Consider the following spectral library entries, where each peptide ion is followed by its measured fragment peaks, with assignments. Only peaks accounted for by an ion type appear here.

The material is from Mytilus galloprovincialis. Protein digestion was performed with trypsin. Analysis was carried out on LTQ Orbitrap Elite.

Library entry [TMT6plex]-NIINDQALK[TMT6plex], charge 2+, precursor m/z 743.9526
230.170 92 cleaved tag
316.218 25 a1
343.161 3 int(IND)
344.212 100 b1
358.134 4 int(NDQ)
376.275 36 y1
429.171 5 int(NDQA)
429.301 42 a2
457.296 58 b2
489.358 21 y2
542.385 6 a3
560.395 16 y3
570.379 28 b3
671.427 11 y4-NH3
684.423 10 b4
688.454 18 y4
782.423 4 b5-NH3
799.449 38 b5
803.480 8 y5
899.510 7 y6-H2O
900.501 3 y6-NH3
917.524 20 y6
927.507 17 b6
970.545 3 a7
998.545 15 b7
1030.609 12 y7
1111.624 4 b8
1486.891 8 precursor
Confidence in the match: 99%